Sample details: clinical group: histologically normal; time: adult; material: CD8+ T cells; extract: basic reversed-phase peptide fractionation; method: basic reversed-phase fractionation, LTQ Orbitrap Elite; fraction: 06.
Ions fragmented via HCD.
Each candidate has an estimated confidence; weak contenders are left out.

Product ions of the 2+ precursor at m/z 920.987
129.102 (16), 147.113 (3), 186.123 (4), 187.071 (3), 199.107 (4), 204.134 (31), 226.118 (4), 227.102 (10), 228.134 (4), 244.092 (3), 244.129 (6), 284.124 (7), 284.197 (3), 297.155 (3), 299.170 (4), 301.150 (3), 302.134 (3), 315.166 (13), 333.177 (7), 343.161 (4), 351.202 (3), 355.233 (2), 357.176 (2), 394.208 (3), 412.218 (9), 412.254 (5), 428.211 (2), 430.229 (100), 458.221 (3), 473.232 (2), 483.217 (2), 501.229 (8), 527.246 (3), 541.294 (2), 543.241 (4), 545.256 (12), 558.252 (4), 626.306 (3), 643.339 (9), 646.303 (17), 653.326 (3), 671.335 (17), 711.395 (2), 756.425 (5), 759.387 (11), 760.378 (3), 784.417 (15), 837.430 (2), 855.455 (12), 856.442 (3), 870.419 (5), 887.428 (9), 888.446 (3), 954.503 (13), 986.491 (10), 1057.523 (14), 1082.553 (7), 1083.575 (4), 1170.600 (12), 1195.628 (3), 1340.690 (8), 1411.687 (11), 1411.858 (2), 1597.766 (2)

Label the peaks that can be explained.
| m/z | ion |
|---|---|
| 147.113 | y1 +K |
| 204.134 | y2 +G |
| 333.177 | y3 +E |
| 430.229 | y4 +P |
| 545.256 | y5 +D |
| 646.303 | y6 +T |
| 759.387 | y7 +I |
| 244.129 | b2 +KD |
| 315.166 | b3 +A |
| 501.229 | b5 +GE |
| 558.252 | b6 +G |
| 671.335 | b7 +L |
| 784.417 | b8 +L |
| 855.455 | b9 +A |
| 129.102 | y1-H2O |
| 186.123 | y2-H2O |
| 412.218 | y4-H2O |
| 527.246 | y5-H2O |
| 870.419 | y8-NH3 |
| 226.118 | b2-H2O |
| 227.102 | b2-NH3 |
| 297.155 | b3-H2O |
| 483.217 | b5-H2O |
| 653.326 | b7-H2O |
| 473.232 | a5 |
| 643.339 | a7 |
| 756.425 | a8 |
| 187.071 | internal DA |
| 228.134 | internal VQ |
| 244.092 | internal DAG |
| 284.124 | internal PEG |
| 284.197 | internal GLL |
| 299.170 | internal AVQ |
| 355.233 | internal GLLA |
| 357.176 | internal GEGL |
| 412.254 | internal LAVQ |
| 458.221 | internal QITD |

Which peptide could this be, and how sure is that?
KDAGEGLLAVQITDPEGK [0.99]